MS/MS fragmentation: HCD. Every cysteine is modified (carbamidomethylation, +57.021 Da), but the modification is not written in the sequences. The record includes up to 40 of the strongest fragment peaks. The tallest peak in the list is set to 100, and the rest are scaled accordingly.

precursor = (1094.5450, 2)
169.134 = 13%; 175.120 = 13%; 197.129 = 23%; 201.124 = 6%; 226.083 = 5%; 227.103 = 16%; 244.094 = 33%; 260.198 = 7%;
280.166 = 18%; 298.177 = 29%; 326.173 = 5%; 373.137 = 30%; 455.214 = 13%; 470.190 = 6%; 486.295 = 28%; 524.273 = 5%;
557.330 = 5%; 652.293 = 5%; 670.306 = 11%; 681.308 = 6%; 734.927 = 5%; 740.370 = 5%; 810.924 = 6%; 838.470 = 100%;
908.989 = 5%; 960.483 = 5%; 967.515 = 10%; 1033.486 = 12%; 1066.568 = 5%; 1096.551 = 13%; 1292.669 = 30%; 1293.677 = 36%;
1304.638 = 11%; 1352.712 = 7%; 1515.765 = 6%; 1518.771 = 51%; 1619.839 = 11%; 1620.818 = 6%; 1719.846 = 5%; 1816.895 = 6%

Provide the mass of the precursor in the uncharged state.
Subtract 1.00728 from the m/z and multiply the result by 2: 2187.075 Da.

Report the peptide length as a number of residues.
The peptide is 20 residues long.

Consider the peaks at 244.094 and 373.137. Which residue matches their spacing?
Here the gap is 129.043, a match for glutamate (E) with its residue mass of 129.043.

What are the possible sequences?
NEEPVTPEPEVEPPSAPELK
Estimated confidence: 0.99

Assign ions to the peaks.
[(260.20, "y2"), (486.30, "y4"), (557.33, "y5"), (838.47, "y8"), (967.52, "y9"), (1292.67, "y12"), (1518.77, "y14"), (1619.84, "y15"), (244.09, "b2"), (373.14, "b3"), (470.19, "b4"), (670.31, "b6"), (226.08, "b2-H2O"), (652.29, "b6-H2O"), (169.13, "int. PV-CO"), (197.13, "int. PV"), (201.12, "int. VT"), (227.10, "int. EP"), (280.17, "int. PVT-H2O"), (298.18, "int. PVT"), (326.17, "int. EPV"), (455.21, "int. EEPV"), (524.27, "int. PVTPE"), (681.31, "int. PEPEVE"), (1293.68, "y12 M+1")]

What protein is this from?
Thioredoxin domain-containing protein 5 (TXNDC5, Q8NBS9), residues 169 to 188.

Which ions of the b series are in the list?
b2, b3, b4 and b6.

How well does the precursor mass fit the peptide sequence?
A theoretical m/z of 1094.5364 puts the error at +7.8 ppm.

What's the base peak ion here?
m/z 838.470 is identified as y8, representing the last 8 residues (PPSAPELK), charge 1+.